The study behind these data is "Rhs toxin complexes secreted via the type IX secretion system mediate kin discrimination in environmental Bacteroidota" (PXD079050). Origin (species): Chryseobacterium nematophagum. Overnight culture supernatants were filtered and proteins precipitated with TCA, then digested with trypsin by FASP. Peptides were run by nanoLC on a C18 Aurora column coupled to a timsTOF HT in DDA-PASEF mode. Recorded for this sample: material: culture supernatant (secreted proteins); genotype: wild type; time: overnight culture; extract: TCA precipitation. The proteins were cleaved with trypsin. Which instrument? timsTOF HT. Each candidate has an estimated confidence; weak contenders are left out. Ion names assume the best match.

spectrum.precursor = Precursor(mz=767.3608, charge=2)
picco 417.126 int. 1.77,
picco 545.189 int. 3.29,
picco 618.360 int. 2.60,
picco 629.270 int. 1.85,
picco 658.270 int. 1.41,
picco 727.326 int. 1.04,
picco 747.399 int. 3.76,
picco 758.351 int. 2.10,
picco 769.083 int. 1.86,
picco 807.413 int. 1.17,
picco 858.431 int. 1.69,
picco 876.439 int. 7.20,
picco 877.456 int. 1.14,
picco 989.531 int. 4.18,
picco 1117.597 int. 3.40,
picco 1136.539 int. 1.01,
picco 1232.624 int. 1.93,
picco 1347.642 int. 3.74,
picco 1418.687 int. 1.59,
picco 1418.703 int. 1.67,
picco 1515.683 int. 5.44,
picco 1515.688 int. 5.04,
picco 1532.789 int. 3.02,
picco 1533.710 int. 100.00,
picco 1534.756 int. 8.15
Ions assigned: b4 = 417.126, b5 = 545.189, y5 = 618.360, b6 = 658.270, y6 = 747.399, parent-H2O^2 = 758.351, y7-H2O = 858.431, y7 = 876.439, y8 = 989.531, y9 = 1117.597, y10 = 1232.624, y11 = 1347.642, y12 = 1418.687, parent = 1533.710
Best candidate: DADDQIEESDRIK - 99%
PTMs: none | Precursor mass error: +7.6 ppm | Protein: Gliding motility protein GldN (gldN, A0A3M7LAE5) | Taxon: Chryseobacterium nematophagum